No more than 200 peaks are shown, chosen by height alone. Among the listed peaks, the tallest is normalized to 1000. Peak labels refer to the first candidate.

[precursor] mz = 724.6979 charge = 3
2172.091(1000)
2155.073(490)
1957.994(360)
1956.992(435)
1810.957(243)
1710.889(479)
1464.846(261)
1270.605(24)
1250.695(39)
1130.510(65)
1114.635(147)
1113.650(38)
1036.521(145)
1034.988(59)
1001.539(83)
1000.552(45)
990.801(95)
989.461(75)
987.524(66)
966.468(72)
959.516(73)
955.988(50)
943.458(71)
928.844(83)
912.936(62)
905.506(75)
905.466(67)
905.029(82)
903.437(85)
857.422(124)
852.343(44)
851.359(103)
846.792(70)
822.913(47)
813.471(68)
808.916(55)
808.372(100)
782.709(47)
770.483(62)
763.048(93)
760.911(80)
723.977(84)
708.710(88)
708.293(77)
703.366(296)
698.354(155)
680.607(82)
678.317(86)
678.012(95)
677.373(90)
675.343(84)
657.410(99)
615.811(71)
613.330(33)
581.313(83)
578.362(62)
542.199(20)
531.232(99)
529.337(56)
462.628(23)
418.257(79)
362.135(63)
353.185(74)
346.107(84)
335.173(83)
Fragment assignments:
346.107 → b3-NH3
529.337 → y4
657.410 → y5
703.366 → parent-CH4SO 3+
770.483 → y6
905.466 → y15 2+
1000.552 → y8
1113.650 → y9
1250.695 → y10
1464.846 → y12
1710.889 → y14
1956.992 → y16
1957.994 → y16 isotope
2172.091 → parent
Interpretation: TNM(+15.99)VDMITHLDDLQLIQR (98%)
Molecular formula: C91H154N26O31S2 | Calculated mass: 2171.0715 Da | Explained intensity: 42% | Cleavages seen: 10 of 17 | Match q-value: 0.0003 | Source protein: B box and SPRY domain-containing protein (Bspry, Q80YW5) | Residues: 210-227 | Observed mass: 2171.072 Da | Order taken from the database: T1-N2, D5-M6, I7-T8, L15-R18

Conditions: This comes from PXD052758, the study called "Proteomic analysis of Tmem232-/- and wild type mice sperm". Species of origin: Mus musculus. The peptides come from proteins digested with trypsin. The instrument used was timsTOF Pro. Note that fragments of known charge are reported as if singly charged.